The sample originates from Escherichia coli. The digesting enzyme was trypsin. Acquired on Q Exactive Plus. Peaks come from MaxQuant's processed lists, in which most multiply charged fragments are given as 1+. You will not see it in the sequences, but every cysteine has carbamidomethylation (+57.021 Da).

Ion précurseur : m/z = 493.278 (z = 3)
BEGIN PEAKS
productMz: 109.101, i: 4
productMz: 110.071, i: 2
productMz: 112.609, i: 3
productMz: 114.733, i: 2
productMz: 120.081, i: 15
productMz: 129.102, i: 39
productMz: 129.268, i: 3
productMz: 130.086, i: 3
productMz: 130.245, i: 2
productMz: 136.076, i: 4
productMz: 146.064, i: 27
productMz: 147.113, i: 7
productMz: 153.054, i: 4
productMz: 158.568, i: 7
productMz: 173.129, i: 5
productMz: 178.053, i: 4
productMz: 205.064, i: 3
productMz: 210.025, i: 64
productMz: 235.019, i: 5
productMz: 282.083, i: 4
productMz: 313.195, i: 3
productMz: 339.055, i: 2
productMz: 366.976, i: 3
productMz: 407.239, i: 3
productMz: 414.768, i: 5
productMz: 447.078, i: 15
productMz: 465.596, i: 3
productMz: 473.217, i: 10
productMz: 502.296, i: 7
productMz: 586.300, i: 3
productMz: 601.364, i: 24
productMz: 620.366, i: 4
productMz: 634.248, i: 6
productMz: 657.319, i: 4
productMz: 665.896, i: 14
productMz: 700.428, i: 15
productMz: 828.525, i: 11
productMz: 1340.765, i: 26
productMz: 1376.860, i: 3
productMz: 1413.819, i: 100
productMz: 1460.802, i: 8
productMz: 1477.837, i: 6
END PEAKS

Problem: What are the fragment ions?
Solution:
147.113 y1 +K
502.296 y4 +NQI
601.364 y5 +V
700.428 y6 +V
828.525 y7 +K
414.768 y7(2+)
665.896 y12(2+)
205.064 b2 +M(+15.99)G
129.102 y1-18
130.086 y1-17
586.300 b6-64
120.081 imm(F)

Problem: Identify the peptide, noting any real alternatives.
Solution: M(+15.99)GANFLKVVNQIK (firm, 99%)

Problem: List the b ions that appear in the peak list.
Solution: b2.

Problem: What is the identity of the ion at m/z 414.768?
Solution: Assignment for m/z 414.768: y7(2+), i.e. the last 7 residues (KVVNQIK), charge 2+.

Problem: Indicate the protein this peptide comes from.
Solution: Elongation factor G (fusA, P0A6N0), residues 147 to 159.